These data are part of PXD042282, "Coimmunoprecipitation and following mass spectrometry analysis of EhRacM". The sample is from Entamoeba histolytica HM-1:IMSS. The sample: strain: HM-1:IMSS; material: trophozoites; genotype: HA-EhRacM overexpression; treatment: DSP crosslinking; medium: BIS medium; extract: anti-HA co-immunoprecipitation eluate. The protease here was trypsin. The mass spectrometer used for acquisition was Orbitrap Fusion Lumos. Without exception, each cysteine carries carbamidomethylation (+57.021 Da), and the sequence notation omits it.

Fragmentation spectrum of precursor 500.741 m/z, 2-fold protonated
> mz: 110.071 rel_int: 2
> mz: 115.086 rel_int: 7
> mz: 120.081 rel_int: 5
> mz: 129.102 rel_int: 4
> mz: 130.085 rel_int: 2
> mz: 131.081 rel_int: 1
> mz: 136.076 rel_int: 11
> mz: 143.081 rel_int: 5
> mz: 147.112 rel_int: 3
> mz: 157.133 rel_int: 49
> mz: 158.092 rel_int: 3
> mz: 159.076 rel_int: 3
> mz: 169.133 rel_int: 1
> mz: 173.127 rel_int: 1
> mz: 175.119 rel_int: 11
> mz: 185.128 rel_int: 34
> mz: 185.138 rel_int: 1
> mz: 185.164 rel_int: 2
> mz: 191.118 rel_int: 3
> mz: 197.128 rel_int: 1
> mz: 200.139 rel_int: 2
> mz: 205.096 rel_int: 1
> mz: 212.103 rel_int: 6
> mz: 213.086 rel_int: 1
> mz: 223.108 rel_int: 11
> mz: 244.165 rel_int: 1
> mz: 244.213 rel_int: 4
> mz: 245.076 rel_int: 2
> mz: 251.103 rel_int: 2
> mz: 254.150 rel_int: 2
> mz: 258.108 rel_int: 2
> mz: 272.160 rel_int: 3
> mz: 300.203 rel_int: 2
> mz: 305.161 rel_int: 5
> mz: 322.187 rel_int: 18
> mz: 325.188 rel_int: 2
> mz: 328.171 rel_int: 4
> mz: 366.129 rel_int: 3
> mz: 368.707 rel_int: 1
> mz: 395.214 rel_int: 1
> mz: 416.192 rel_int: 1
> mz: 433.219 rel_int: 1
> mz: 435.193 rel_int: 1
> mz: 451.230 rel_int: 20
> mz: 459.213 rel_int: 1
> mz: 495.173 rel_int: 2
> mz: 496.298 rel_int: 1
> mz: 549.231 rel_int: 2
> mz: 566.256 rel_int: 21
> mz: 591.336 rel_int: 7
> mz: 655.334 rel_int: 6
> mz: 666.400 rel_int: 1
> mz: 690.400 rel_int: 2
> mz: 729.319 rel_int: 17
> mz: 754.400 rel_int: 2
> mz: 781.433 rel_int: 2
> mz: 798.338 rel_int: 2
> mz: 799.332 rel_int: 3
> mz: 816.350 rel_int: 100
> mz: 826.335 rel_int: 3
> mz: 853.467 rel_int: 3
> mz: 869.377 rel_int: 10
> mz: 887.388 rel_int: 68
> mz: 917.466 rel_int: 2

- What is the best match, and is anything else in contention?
  IASYDEFR
Probability correct: 0.99

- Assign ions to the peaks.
  y6: 816.35
y7: 887.39
a2: 157.13
b2: 185.13
y4: 566.26
y3: 451.23
y2: 322.19
y5: 729.32
y1: 175.12
internal SY-CO: 223.11
Imm-Y: 136.08
y7-H2O: 869.38
y2-NH3: 305.16
Imm-F: 120.08
internal AS: 159.08
y1-NH3: 158.09
y6-NH3: 799.33
internal SYD: 366.13
b3: 272.16
y6-H2O: 798.34
b3-H2O: 254.15
internal SY: 251.10
internal DE: 245.08
y4-NH3: 549.23
internal SYDE: 495.17
y7-H2O^2: 435.19
a3: 244.17
internal AS-CO: 131.08
y3-H2O: 433.22